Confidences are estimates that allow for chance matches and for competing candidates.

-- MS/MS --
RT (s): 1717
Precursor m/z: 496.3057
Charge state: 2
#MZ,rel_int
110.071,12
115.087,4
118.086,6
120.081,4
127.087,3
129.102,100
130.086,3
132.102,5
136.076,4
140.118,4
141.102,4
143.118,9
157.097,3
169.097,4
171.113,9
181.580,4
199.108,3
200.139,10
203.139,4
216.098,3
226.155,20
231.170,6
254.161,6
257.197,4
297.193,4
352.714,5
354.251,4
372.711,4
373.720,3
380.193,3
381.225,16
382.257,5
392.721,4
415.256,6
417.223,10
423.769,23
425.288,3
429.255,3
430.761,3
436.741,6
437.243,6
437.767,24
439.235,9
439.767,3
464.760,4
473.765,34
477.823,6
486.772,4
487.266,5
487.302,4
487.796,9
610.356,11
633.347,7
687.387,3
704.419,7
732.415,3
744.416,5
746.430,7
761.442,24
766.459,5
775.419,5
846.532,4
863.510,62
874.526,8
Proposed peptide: KPRPPQGLV - 99%
PTMs: none; Formula: C45H78N14O11; Theoretical neutral mass: 990.5974 Da; Precursor error: -0.6 ppm; Backbone bonds with an ion: 6 of 8; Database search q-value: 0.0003; Observed mass: 990.597 Da
What each peak is: 118.086 y1+; 226.155 b2+; 231.170 y2+; 352.714 b6++; 372.711 b7-NH3++; 380.193 internal PPQG; 381.225 b7++; 382.257 b3+; 429.255 b8-NH3++; 437.767 b8++; 487.302 precursor-H2O++; 487.796 precursor-NH3++; 610.356 y6+; 633.347 internal PRPPQG; 704.419 b6+; 744.416 b7-NH3+; 761.442 b7+; 766.459 y7+; 846.532 a8+; 863.510 y8+; 874.526 b8+

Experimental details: Sampled organism(s): Homo sapiens. Sample details: clinical group: metastatic ovarian cancer; extract: HLA class I immunopeptidome. Note that the peptides were measured with no protease digestion. Fragmentation: HCD; instrument: Orbitrap Eclipse.